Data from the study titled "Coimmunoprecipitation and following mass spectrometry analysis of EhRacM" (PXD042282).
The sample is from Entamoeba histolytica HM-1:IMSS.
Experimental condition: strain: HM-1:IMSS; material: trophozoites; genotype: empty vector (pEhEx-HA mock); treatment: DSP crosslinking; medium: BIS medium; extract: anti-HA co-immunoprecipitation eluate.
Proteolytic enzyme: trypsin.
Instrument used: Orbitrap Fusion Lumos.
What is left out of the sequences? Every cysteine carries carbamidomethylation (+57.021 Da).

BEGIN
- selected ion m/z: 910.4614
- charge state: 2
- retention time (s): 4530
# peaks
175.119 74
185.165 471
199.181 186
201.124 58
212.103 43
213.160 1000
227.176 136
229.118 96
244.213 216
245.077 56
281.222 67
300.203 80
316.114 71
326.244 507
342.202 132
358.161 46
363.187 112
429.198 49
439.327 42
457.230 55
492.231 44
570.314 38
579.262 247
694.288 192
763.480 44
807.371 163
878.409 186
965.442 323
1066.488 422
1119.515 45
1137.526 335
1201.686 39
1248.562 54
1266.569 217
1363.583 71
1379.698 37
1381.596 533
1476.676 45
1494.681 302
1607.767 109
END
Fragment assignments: a2 at 185.165, int LL-CO at 199.181, int LD-CO at 201.124, b2 at 213.160, int LL at 227.176, int LD at 229.118, int DE at 245.077, int DEA at 316.114, b3 at 326.244, int LLD at 342.202, int LDE at 358.161, y3 at 363.187, int LDEA at 429.198, b4 at 439.327, y4 at 492.231, y5 at 579.262, y6 at 694.288, y7 at 807.371, y8 at 878.409, y9 at 965.442, y10 at 1066.488, y11-H2O at 1119.515, y11 at 1137.526, y12-H2O at 1248.562, y12 at 1266.569, y13-H2O at 1363.583, y13 at 1381.596, y14-H2O at 1476.676, y14 at 1494.681, y15 at 1607.767
Assignment: VLLLDEATSALDSESEK
P(correct): 0.99
Modifications: none
Elemental formula: C77H130N18O32
Calculated monoisotopic mass: 1818.9099 Da
Bonds covered: 13 of 16
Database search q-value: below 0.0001
Residues the ladder does not order: V1-L2, S15-K17